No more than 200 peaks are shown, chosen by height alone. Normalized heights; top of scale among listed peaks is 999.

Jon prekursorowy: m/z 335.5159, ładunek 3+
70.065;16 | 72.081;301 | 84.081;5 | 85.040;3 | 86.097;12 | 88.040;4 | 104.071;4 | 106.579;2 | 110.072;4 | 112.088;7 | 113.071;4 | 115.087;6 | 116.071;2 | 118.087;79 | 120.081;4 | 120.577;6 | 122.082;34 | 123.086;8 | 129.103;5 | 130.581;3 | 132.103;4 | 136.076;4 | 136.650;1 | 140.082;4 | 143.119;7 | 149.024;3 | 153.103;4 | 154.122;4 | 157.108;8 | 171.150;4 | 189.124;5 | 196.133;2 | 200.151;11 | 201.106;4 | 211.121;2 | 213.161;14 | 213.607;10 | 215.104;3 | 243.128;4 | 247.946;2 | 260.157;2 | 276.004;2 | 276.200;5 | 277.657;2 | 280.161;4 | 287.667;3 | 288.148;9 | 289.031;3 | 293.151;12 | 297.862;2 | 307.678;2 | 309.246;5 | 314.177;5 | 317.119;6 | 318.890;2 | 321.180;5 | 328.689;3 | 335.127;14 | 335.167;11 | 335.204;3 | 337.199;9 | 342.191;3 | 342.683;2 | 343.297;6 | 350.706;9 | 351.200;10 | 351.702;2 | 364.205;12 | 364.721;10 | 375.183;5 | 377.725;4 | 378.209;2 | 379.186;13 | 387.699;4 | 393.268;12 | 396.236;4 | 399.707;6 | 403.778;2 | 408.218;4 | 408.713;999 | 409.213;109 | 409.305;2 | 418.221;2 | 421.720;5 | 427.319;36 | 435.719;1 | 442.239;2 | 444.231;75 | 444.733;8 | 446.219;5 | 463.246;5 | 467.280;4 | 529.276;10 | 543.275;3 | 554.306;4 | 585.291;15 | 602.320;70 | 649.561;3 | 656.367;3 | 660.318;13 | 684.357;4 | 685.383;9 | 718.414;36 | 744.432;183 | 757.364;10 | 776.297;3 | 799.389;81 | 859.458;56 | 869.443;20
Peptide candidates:
#1 RMSARVDAV [0.90]
Mods: none
Calculated monoisotopic mass: 1003.5233 Da
Precursor mass error: +2.6 ppm
Bonds covered: 7 of 8
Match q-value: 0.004
Organism: Homo sapiens
Precursor neutral mass: 1003.526 Da
Peak assignments: b7++ (408.713) | imm. V (72.081) | b7++ M+1 (409.213) | b7-NH3 (799.389) | y1 (118.087) | b8++ (444.231) | b5 (602.320) | b8-H2O (869.443) | b5-NH3 (585.291) | b5-NH3++ (293.151) | b6++ (351.200) | b2 (288.148) | b8++ M+1 (444.733) | imm. R-NH3 (112.088) | b7-H2O++ (399.707) | b3 (375.183) | b4 (446.219) | y2 (189.124) | b6-NH3 (684.357) | imm. D (88.040) | y5++ (280.161) | b6-H2O++ (342.191) | int VD (215.104) | a4 (418.221) | int ARVD (442.239) | b6-NH3++ (342.683) | a2 (260.157) | b6++ M+1 (351.702) | b8-NH3++ (435.719)

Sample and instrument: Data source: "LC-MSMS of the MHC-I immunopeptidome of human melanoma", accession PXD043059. The sample under study is from Homo sapiens. Conditions of this sample: extract: MHC class I immunoprecipitated peptides. No protease digestion was performed before the peptides were measured. Source instrument: orbitrap.